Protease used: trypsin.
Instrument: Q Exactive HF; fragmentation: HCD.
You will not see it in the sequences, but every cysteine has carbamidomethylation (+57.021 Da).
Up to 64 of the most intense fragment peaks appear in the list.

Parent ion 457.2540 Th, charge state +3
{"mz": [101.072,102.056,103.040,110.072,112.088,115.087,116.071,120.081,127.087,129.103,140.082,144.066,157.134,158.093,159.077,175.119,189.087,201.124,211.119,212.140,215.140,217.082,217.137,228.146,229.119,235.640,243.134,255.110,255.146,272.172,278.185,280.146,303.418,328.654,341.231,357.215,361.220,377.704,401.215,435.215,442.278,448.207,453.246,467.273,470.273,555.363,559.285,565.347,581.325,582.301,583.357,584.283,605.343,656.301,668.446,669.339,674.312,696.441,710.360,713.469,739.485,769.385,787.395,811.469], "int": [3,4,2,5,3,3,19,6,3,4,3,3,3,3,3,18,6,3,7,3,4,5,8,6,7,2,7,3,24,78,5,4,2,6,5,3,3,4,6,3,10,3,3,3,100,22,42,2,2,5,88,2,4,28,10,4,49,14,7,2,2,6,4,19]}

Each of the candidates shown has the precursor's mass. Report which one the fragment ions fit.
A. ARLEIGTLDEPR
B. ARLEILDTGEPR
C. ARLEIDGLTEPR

Pick B, ARLEILDTGEPR.

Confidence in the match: very strong, 99%
Peak identities: b(4) (470.273) | b(5) (583.357) | y(2) (272.172) | y(6) (674.312) | y(5) (559.285) | y(6)-H2O (656.301) | y(2)-NH3 (255.146) | a(5) (555.363) | b(7) (811.469) | y(1) (175.119) | b(6) (696.441) | a(4) (442.278) | a(6) (668.446) | int LE (243.134) | int LD (229.119) | b(2)-NH3 (211.119) | b(2) (228.146) | y(6)-H2O++ (328.654) | int DT-CO (189.087) | y(7)-H2O (769.385) | y(3) (401.215) | b(3) (341.231) | int DT (217.082) | y(7) (787.395) | y(5)++ (280.146) | immonium E (102.056) | int LE-CO (215.140) | immonium R-NH3 (112.088) | b(4)-NH3 (453.246) | y(1)-NH3 (158.093) | int TG (159.077) | int LD-CO (201.124) | b(5)-H2O (565.347) | b(4)++ (235.640)